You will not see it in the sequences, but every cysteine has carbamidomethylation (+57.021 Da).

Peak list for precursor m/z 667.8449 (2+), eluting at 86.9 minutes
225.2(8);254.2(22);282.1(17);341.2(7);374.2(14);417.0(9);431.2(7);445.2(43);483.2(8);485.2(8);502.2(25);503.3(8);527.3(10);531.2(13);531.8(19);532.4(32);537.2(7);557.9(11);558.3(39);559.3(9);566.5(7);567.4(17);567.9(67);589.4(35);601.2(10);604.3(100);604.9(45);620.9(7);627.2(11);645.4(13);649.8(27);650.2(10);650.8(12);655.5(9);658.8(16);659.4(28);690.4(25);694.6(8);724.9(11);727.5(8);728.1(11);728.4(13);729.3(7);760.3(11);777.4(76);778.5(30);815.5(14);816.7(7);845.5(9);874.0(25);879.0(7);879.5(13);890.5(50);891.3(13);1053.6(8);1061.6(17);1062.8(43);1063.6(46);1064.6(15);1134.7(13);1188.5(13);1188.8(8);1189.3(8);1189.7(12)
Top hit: [Formyl]-VPGYLSTSQNLK
Probability correct: 90%
Elemental formula: C59H95N15O20
Theoretical neutral mass: 1333.6878 Da
Precursor error: -9.4 ppm
Backbone bonds with an ion: 10 of 11
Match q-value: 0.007
Observed mass: 1333.675 Da
Assigned peaks: 604.3 y11++; 777.4 y7; 890.5 y8; 445.2 b4; 558.3 b5; 589.4 y5; 778.5 y7 M+1; 690.4 y6; 502.2 y4; 254.2 a3; 282.1 b3; 658.8 p-H2O++; 374.2 y3; 1188.5 b11; 728.4 b7-H2O; 645.4 b6; 527.3 y9++; 559.3 b5 M+1; 225.2 b2; 1053.6 y9; 503.3 y4 M+1; 729.3 b7-H2O M+1

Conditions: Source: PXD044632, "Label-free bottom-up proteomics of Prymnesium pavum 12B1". This sample is of Prymnesium parvum origin. Recorded for this sample: strain: 12B1; material: lyophilized cell pellet; extract: tryptic peptides (urea/SDS lysate). Protein digestion was performed with trypsin. Instrument and fragmentation method: Orbitrap Fusion, CID. MS2 resolution: low (0.5 m/z tolerance).